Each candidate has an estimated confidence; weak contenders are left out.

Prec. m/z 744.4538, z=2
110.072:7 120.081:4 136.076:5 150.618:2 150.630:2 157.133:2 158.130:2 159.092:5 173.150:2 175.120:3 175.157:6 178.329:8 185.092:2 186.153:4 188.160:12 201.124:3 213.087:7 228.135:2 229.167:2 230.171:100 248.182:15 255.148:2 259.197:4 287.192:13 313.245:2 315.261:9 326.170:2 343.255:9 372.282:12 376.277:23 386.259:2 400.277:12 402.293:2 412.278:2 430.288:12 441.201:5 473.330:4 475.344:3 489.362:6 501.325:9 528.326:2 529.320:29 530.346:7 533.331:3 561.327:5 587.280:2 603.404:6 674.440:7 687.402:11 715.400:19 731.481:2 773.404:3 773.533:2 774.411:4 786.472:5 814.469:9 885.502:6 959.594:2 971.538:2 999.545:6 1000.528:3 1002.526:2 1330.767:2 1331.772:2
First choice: [TMT6plex]-GLEWVANIK[TMT6plex]
Probability correct: 0.99
Alternatives: -
PTMs: a TMT 6/10/11-plex tag on the N-terminus and a TMT 6/10/11-plex tag on K9; Calculated monoisotopic mass: 1486.8913 Da; Error: +1.1 ppm; Bond coverage: 8 of 8; From protein: Immunoglobulin heavy variable 3-7 (IGHV3-7, P01780); Species: Homo sapiens; Order taken from the database: none
Fragment annotation: 159.09: imm(W) | 230.17: cleaved tag | 259.20: a1 | 287.19: b1 | 372.28: a2 | 376.28: y1 | 400.28: b2 | 489.36: y2 | 501.33: a3 | 529.32: b3 | 603.40: y3 | 674.44: y4 | 687.40: a4 | 715.40: b4 | 786.47: a5 | 814.47: b5 | 885.50: b6 | 959.59: y6 | 999.55: b7

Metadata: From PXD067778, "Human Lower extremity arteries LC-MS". Sampled organism(s): Homo sapiens. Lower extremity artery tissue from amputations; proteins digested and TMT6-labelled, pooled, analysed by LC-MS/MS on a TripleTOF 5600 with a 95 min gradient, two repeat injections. Conditions of this sample: material: lower extremity artery. Proteolytic enzyme: trypsin. MS/MS on TripleTOF 5600, fragmentation by HCD.